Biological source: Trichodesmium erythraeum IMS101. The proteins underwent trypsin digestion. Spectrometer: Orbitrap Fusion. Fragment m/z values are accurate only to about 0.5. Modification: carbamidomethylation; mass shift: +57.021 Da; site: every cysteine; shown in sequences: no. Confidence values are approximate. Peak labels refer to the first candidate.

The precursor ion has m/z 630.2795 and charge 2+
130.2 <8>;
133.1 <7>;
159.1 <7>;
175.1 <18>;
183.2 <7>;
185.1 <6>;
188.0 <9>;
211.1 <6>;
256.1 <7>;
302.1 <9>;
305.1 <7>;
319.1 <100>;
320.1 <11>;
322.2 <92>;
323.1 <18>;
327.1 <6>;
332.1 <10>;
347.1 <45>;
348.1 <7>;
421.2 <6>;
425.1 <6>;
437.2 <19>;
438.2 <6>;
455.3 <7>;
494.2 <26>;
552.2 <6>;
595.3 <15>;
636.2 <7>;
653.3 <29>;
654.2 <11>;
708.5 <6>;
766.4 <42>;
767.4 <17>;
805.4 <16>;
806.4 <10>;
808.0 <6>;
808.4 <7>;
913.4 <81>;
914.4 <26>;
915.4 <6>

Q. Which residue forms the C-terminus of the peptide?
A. R (arginine).

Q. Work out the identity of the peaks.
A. 175.1: y1 +R | 322.2: y2 +F | 437.2: y3 +D | 552.2: y4 +D | 653.3: y5 +T | 327.1: y5²⁺ | 766.4: y6 +L | 913.4: y7 +F | 347.1: b2 +CW | 494.2: b3 +F | 708.5: b5 +LT | 305.1: y2-NH3 | 636.2: y5-NH3 | 805.4: b6-H2O | 133.1: a1 | 319.1: a2 | 159.1: Imm-W | 438.2: y3 iso1 | 654.2: y5 iso1 | 767.4: y6 iso1 | 806.4: b6-H2O iso1 | 914.4: y7 iso1

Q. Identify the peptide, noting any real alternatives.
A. CWFLTDDFR
Posterior probability: 99%